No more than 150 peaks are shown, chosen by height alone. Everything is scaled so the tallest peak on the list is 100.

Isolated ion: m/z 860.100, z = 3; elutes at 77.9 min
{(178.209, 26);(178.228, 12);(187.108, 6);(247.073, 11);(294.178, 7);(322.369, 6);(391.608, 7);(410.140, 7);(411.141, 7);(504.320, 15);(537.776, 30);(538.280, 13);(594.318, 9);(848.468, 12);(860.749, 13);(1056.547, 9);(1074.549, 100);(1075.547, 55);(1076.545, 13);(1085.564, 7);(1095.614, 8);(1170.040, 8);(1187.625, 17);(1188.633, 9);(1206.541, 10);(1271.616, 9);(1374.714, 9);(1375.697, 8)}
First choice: MDYPK[GG]QTQVSVLPEGGETPLFK
Estimated probability: 0.90
Runners-up: -
Elemental formula: C115H180N28O37S
Explained intensity: 71%
Bond coverage: 7 of 21
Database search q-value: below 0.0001
From protein: Gelsolin (GSN, P06396)
Organism: Homo sapiens
Neutral mass: 2577.278 Da
Identified fragments: {"187.108": "VS internal", "247.073": "b2", "294.178": "y2", "410.140": "b3", "504.320": "y4", "537.776": "y10(2+)", "538.280": "y10(2+) M+1", "594.318": "y11(2+)", "848.468": "y8", "1056.547": "y10-H2O", "1074.549": "y10", "1075.547": "y10 M+1", "1076.545": "y10 M+2", "1187.625": "y11", "1188.633": "y11 M+1"}

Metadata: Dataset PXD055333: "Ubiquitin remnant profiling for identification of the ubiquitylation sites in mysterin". The analysed material came from Homo sapiens. Sample conditions: strain: HEK293T; material: cells; extract: K-ε-GG ubiquitin remnant peptide enrichment. The peptides come from proteins digested with trypsin. Which instrument and fragmentation? Orbitrap Fusion Lumos and HCD.